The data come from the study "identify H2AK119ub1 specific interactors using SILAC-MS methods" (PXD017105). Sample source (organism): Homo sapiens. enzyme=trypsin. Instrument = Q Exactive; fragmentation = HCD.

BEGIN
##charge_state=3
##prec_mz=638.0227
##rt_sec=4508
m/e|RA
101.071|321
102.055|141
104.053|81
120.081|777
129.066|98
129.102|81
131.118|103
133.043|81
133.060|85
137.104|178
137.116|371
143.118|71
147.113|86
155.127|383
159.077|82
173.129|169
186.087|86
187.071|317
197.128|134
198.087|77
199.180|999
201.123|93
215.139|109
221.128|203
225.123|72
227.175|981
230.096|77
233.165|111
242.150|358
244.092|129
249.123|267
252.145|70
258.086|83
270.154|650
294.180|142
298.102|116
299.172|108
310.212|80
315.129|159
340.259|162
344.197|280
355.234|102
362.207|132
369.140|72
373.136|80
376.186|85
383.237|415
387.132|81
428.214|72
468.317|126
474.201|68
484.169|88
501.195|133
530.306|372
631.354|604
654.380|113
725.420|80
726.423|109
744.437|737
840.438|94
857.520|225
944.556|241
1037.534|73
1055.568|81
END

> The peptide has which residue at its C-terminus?
K, lysine.

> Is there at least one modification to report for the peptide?
Yes, a heavy SILAC label on K17.

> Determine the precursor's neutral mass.
Neutral mass: 1911.046 Da; formula: (m/z − 1.00728) × 3.

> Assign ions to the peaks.
199.180 → a2
227.175 → b2
120.081 → immonium F
744.437 → y6
270.154 → y2
631.354 → y5
383.237 → y3
155.127 → y1
530.306 → y4
137.116 → y1-H2O
242.150 → int. LQ
101.071 → immonium Q
187.071 → int. GE
344.197 → int. LTF-H2O
249.123 → int. TF
944.556 → y8
857.520 → y7
221.128 → int. TF-CO
173.129 → int. SL-CO
340.259 → b3
315.129 → int. QGE
102.055 → immonium E
197.128 → int. LT-H2O
362.207 → int. LTF
244.092 → int. DQ
468.317 → b4
654.380 → b6
215.139 → int. LT
726.423 → y6-H2O
299.172 → int. LQG
355.234 → int. LLQ
840.438 → b8
201.123 → int. SL
186.087 → int. QG
376.186 → int. FID
159.077 → int. GE-CO
373.136 → int. GEAD
725.420 → b7
1037.534 → b10-H2O
428.214 → int. LQGE
252.145 → y2-H2O

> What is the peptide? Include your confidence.
1. LLLQGEADQSLLTFIDK(+8.01), probability 99%

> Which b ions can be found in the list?
b2, b3, b4, b6, b7 and b8.

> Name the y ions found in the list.
y1, y2, y3, y4, y5, y6, y7 and y8.

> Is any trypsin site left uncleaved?
None.

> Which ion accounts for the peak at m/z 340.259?
The signal at m/z 340.259 is annotated b3: the first 3 residues (LLL), charge 1+.